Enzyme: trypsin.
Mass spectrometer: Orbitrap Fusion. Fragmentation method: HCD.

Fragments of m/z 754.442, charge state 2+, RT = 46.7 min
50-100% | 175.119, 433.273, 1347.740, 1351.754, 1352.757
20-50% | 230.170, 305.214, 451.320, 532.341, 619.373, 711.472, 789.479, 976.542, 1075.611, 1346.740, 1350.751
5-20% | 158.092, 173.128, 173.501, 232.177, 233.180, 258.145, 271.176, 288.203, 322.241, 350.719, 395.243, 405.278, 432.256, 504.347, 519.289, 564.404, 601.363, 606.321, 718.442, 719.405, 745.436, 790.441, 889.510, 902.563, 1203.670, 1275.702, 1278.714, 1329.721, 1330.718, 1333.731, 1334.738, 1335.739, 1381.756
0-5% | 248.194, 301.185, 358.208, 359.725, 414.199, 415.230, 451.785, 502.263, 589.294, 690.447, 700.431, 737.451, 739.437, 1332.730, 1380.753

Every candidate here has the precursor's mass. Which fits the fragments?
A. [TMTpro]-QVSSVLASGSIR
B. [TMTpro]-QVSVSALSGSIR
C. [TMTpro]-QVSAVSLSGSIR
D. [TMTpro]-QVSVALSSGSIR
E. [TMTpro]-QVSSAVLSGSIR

D
Matched b and y ion counts: 10 for A, 12 for B, 12 for C, 16 for D and 10 for E.

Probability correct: 0.99
Peak annotations: {"158.092": "y1-NH3", "175.119": "y1", "258.145": "internal SVA", "271.176": "y2-NH3", "288.203": "y2", "305.214": "cleaved tag", "358.208": "y3-NH3", "405.278": "a1", "415.230": "y4-NH3", "432.256": "y4", "433.273": "b1", "502.263": "y5-NH3", "504.347": "a2", "519.289": "y5", "532.341": "b2", "589.294": "y6-NH3", "601.363": "b3-H2O", "606.321": "y6", "619.373": "b3", "690.447": "a4", "700.431": "b4-H2O", "718.442": "b4", "719.405": "y7", "745.436": "prec-H2O++", "789.479": "b5", "790.441": "y8", "889.510": "y9", "902.563": "b6", "976.542": "y10", "1075.611": "y11"}